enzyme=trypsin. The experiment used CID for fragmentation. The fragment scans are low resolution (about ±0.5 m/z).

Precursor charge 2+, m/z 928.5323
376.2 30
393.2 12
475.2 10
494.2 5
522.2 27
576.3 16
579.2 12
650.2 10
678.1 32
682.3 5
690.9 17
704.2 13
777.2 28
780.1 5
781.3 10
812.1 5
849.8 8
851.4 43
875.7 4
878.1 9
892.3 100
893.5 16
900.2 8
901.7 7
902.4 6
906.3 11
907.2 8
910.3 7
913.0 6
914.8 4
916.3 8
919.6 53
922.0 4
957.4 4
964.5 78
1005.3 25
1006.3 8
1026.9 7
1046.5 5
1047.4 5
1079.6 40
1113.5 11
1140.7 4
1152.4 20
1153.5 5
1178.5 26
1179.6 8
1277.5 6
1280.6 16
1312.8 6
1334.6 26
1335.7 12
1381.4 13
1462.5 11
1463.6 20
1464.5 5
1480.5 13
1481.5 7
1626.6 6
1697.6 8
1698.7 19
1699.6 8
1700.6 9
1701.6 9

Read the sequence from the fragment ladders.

With a charge of 2+, the precursor at m/z 928.5323 amounts to 1855.050 Da as a neutral molecule.

y-ion series, C-terminus onward, starting at 19.018 (water plus a proton):
y1 376.2: +357.2 = K(+229.16)
y2 475.2: +99.0 = V
y3 576.3: +101.1 = T
y4 704.2: +127.9 = Q
y5 851.4: +147.2 = F
y6 964.5: +113.1 = L/I
y7 1079.6: +115.1 = D
y8 1178.5: +98.9 = V
y9 1277.5: +99.0 = V
y10 1334.6: +57.1 = G
Spacing between the final y ion and MH+: 521.5 = a gap (could be E + Y, after taking off the terminal +229.16, in either order)

Reading from the N-terminal end, the b series starts at a proton (1.007):
b1 393.2: +392.2 = Y with the terminal +229.16
b2 522.2: +129.0 = E
b3 579.2: +57.0 = G
b4 678.1: +98.9 = V
b5 777.2: +99.1 = V
b6 892.3: +115.1 = D
b7 1005.3: +113.0 = L/I
b8 1152.4: +147.1 = F
b9 1280.6: +128.2 = Q
b10 1381.4: +100.8 = T
b11 1480.5: +99.1 = V
Last b ion to MH+ minus water: 357.5 = K(+229.16)

[TMT6plex]-YEGVVDIFQTVK[TMT6plex] matches; calculated mass 1855.050 Da. The masses do not tell L from I, so that choice is not read from the ladders.

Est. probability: 0.99
Ion assignments:
* 376.2 = y1
* 393.2 = b1
* 475.2 = y2
* 494.2 = a2
* 522.2 = b2
* 576.3 = y3
* 579.2 = b3
* 650.2 = a4
* 678.1 = b4
* 704.2 = y4
* 777.2 = b5
* 851.4 = y5
* 892.3 = b6
* 919.6 = p-18^2+
* 964.5 = y6
* 1005.3 = b7
* 1006.3 = b7 iso1
* 1079.6 = y7
* 1152.4 = b8
* 1153.5 = b8 iso1
* 1178.5 = y8
* 1179.6 = y8 iso1
* 1277.5 = y9
* 1280.6 = b9
* 1334.6 = y10
* 1335.7 = y10 iso1
* 1381.4 = b10
* 1462.5 = b11-18
* 1463.6 = y11 or b11-17
* 1480.5 = b11
* 1481.5 = b11 iso1